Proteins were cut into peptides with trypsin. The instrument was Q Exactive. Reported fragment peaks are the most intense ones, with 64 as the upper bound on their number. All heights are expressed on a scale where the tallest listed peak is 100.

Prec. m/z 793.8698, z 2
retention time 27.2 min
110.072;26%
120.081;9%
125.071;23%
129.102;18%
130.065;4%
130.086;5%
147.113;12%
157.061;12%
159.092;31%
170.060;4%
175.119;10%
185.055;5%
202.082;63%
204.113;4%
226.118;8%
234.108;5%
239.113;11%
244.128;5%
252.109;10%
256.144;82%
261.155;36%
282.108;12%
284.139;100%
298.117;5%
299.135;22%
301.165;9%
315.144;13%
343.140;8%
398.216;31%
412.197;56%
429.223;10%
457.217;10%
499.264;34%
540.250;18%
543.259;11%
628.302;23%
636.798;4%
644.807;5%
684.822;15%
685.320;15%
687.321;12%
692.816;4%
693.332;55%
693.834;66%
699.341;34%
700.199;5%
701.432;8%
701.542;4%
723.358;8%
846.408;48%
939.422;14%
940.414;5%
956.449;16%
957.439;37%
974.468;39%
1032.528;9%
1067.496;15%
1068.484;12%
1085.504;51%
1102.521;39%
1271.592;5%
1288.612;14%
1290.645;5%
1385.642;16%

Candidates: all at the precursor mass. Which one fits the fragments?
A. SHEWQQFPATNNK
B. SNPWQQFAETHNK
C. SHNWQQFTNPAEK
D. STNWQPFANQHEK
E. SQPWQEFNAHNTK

Choice B (SNPWQQFAETHNK). Looking at matched b and y ions, we get 2 for A, 14 for B, 1 for C, 1 for D and 2 for E.

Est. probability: 0.99
Peak assignments:
| m/z | ion |
|---|---|
| 110.072 | immonium H |
| 120.081 | immonium F |
| 129.102 | y1-H2O |
| 130.086 | y1-NH3 |
| 147.113 | y1 |
| 159.092 | immonium W |
| 185.055 | b2-NH3 |
| 202.082 | b2 |
| 239.113 | TH internal |
| 244.128 | y2-NH3 |
| 252.109 | HN internal |
| 256.144 | PW-CO internal |
| 261.155 | y2 |
| 282.108 | b3-NH3 |
| 284.139 | PW internal |
| 299.135 | b3 |
| 315.144 | WQ internal |
| 398.216 | y3 |
| 412.197 | PWQ internal |
| 499.264 | y4 |
| 543.259 | y9-NH3(2+) |
| 628.302 | y5 |
| 644.807 | y10(2+) |
| 684.822 | y11-NH3(2+) |
| 685.320 | y11-NH3(2+) isotope |
| 687.321 | PWQQF internal |
| 693.332 | y11(2+) |
| 693.834 | y11(2+) isotope |
| 699.341 | y6 |
| 846.408 | y7 |
| 956.449 | y8-H2O |
| 957.439 | y8-NH3 |
| 974.468 | y8 |
| 1085.504 | y9-NH3 |
| 1102.521 | y9 |
| 1288.612 | y10 |